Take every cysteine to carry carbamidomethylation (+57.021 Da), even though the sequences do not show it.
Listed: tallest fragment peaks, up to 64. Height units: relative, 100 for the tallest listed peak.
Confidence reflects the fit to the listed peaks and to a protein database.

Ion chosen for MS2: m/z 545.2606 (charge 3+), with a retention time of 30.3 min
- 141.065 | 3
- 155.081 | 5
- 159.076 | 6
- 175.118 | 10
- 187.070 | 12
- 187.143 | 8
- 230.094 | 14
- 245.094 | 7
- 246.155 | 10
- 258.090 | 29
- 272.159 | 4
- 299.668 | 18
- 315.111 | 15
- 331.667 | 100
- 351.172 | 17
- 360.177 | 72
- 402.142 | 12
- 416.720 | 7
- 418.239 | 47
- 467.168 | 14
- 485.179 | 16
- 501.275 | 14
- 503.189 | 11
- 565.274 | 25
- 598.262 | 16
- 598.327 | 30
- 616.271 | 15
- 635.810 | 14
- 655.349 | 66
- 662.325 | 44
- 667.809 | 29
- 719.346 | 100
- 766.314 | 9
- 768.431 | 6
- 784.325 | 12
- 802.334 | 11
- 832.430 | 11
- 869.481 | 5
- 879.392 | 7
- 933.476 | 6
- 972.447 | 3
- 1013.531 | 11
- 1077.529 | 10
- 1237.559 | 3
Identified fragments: 175.118 y1 +R | 246.155 y2 +A | 418.239 y4 +TA | 565.274 y5 +M[+15.9949] | 662.325 y6 +P | 331.667 y6++ | 719.346 y7 +G | 360.177 y7++ | 832.430 y8 +I | 416.720 y8++ | 933.476 y9 +T | 1077.529 y11 +GS | 1237.559 y12 +C | 667.809 y13++ +P | 187.070 b2 +AD | 802.334 b8 | 972.447 b10 +IG | 501.275 y5-CH4SO | 598.327 y6-CH4SO | 299.668 y6-CH4SO++ | 655.349 y7-CH4SO | 351.172 y7-H2O++ | 768.431 y8-CH4SO | 869.481 y9-CH4SO | 1013.531 y11-CH4SO | 635.810 y13-CH4SO++ | 784.325 b8-H2O | 159.076 a2 | 272.159 a3 | 155.081 internal GP | 230.094 internal PC-CO | 245.094 internal PM[+15.9949] | 258.090 internal PC | 315.111 internal PCG | 402.142 internal PCGS | 503.189 internal PCGST | 616.271 internal PCGSTI
What it could be:
#1 ADLPCGSTIGPM[+15.9949]TAAR (confident)
Modifications: oxidation on M12 | Matched intensity: 92% | Bonds covered: 12 of 15 | From protein: Probable M18 family aminopeptidase 2 (apeB, I7FLC6) | Taxon: Mycolicibacterium smegmatis | Order not shown by the fragments: A1-D2, G6-S7, T13-A14

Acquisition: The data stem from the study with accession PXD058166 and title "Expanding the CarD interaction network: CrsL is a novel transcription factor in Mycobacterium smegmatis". The sample comes from Mycolicibacterium smegmatis. Sample details: material: cells; genotype: ApeB-FLAG; treatment: anhydrotetracycline induction; dose: 10 ng/mL anhydrotetracycline; time: exponential phase (6 h); medium: Middlebrook 7H9 with 0.2% glycerol and 0.05% Tween 80; extract: anti-FLAG immunoprecipitation eluate. Proteins were digested with trypsin. Spectra were recorded on Orbitrap Fusion Lumos using HCD fragmentation.